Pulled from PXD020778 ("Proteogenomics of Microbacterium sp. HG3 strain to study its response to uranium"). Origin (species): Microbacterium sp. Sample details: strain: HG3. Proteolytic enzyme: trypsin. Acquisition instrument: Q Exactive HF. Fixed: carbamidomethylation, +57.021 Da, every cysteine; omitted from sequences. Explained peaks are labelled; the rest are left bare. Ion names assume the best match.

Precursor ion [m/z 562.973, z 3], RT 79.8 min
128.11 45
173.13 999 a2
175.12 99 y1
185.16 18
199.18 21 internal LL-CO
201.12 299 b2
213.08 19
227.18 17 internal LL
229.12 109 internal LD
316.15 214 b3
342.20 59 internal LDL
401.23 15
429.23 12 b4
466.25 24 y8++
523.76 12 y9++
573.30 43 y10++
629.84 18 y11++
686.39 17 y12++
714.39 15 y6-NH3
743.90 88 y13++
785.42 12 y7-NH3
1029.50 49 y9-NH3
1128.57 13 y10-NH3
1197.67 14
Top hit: SLDLLVDEAELASRR (prob. 99%)
Modifications: none
Theoretical neutral mass: 1685.8948 Da
Explained intensity: 95%
Protein: Dihydroxy-acid dehydratase (ilvD, A0ACD4B1S8)
Position in protein: 526-540
Neutral mass: 1685.897 Da
Order not fixed by the main ion series: S1-L2, E8-R14